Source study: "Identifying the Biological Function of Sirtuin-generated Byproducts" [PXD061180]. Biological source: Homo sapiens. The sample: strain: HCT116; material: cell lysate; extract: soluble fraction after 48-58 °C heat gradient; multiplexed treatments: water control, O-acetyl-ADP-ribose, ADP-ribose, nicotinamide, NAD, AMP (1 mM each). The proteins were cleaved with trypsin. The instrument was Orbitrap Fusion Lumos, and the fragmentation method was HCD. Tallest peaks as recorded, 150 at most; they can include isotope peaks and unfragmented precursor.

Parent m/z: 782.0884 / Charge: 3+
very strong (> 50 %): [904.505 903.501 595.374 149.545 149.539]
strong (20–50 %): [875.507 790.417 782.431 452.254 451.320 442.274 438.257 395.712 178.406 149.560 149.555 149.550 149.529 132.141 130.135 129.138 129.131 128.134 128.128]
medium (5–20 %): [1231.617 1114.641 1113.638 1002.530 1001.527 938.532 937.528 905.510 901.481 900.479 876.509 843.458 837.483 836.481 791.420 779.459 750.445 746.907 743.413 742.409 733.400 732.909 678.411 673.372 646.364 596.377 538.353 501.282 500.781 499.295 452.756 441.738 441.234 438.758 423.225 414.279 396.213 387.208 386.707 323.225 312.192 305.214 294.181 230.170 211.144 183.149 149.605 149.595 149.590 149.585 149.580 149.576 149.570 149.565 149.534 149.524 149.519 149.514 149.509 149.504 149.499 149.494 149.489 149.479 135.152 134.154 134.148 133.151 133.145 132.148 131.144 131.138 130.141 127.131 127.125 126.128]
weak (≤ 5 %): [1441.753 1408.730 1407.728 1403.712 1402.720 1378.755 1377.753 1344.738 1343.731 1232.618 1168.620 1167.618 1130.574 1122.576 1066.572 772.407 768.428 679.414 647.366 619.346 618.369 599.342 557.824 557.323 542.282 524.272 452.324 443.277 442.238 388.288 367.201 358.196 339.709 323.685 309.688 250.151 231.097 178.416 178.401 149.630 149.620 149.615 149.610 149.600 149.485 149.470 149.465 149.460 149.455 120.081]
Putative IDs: {"(tmtpro)-HGFSGIPITETGTM(ox)GSK(tmtpro)": 0.99}
Mods: a TMTpro tag on the N-terminus, oxidation on M14 and a TMTpro tag on K17 | Chemical formula: C90[13C]14H168N22[15N]4O32S | Precursor error: +1.9 ppm | Intensity explained: 65% | Bonds covered: 16 of 16 | Protein match: Inosine-5'-monophosphate dehydrogenase 1 (IMPDH1, P20839) | Organism: Homo sapiens | Neutral mass: 2343.243 Da | Order not fixed by the main ion series: none
Peak identities:
mz,ion
120.081,imm. F
126.128,reporter ion
127.125,reporter ion
127.131,reporter ion
128.128,reporter ion
128.134,reporter ion
129.131,reporter ion
129.138,reporter ion
130.135,reporter ion
130.141,reporter ion
131.138,reporter ion
131.144,reporter ion
132.141,reporter ion
132.148,reporter ion
133.145,reporter ion
133.151,reporter ion
134.148,reporter ion
134.154,reporter ion
135.152,reporter ion
250.151,b2^2
294.181,int PIT-H2O
305.214,whole tag
312.192,int PIT
323.685,b3^2
358.196,b4-H2O^2
367.201,b4^2
386.707,b5-H2O^2
387.208,b5-H2O^2 isotope
395.712,b5^2
396.213,b5^2 isotope
414.279,a1
441.234,int PITE
442.238,int PITE isotope
442.274,b1
443.277,b1 isotope
451.320,y1
452.254,b6^2
452.324,y1 isotope
452.756,b6^2 isotope
499.295,b2
500.781,b7^2
501.282,b7^2 isotope
538.353,y2
542.282,int PITET
557.323,b8^2
557.824,b8^2 isotope
595.374,y3
596.377,y3 isotope
618.369,a3
646.364,b3
647.366,b3 isotope
678.411,y4-CH4SO
679.414,y4-CH4SO isotope
733.400,b4
742.409,y4
743.413,y4 isotope
772.407,b5-H2O
779.459,y5-CH4SO
790.417,b5
791.420,b5 isotope
836.481,y6-CH4SO
837.483,y6-CH4SO isotope
843.458,y5
875.507,a6
876.509,a6 isotope
900.479,y6
901.481,y6 isotope
903.501,b6
904.505,b6 isotope
905.510,b6 2nd isotope
937.528,y7-CH4SO
938.532,y7-CH4SO isotope
1001.527,y7
1002.530,y7 isotope
1066.572,y8-CH4SO
1113.638,b8
1114.641,b8 isotope
1130.574,y8
1167.618,y9-CH4SO
1168.620,y9-CH4SO isotope
1231.617,y9
1232.618,y9 isotope
1343.731,b10
1344.738,b10 isotope
1377.753,y11-CH4SO
1378.755,y11-CH4SO isotope
1441.753,y11